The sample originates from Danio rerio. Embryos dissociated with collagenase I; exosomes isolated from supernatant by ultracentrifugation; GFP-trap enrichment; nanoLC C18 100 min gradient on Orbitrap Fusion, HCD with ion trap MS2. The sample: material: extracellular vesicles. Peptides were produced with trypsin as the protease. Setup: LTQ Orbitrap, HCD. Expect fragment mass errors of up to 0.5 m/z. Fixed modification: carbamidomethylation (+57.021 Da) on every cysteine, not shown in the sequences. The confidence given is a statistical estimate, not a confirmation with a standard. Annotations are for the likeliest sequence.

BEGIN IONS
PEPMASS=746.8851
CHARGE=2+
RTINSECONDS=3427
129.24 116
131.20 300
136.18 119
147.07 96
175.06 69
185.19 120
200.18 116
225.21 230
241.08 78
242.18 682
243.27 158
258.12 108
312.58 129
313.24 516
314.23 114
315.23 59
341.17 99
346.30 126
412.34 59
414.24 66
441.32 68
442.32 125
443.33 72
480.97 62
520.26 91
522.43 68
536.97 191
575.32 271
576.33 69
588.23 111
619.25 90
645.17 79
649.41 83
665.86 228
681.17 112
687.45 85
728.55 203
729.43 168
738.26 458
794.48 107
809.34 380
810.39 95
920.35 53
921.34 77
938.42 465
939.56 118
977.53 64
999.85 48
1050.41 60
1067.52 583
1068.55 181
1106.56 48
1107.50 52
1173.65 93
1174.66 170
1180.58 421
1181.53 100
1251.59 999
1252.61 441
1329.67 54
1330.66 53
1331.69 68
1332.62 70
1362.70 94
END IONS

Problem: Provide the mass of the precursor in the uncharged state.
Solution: 1491.756 Da; that is (m/z − 1.00728) times 2.

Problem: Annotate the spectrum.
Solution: 147.07 = y1; 346.30 = y3; 575.32 = y5; 809.34 = y7; 938.42 = y8; 1067.52 = y9; 1180.58 = y10; 1251.59 = y11; 242.18 = b2; 313.24 = b3; 258.12 = y2-17; 920.35 = y8-18; 921.34 = y8-17; 1050.41 = y9-17; 1362.70 = y12-17; 225.21 = b2-17; 1329.67 = b12-17; 136.18 = imm. Y; 576.33 = y5 isotope; 810.39 = y7 isotope; 939.56 = y8 isotope; 1068.55 = y9 isotope; 1181.53 = y10 isotope; 1252.61 = y11 isotope; 1330.66 = b12-17 isotope

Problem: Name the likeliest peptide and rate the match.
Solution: LQALEEAYTQAQK
Confidence in the match: 99%

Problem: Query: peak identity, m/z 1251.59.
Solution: The signal at m/z 1251.59 is annotated y11: the last 11 residues (ALEEAYTQAQK), charge 1+.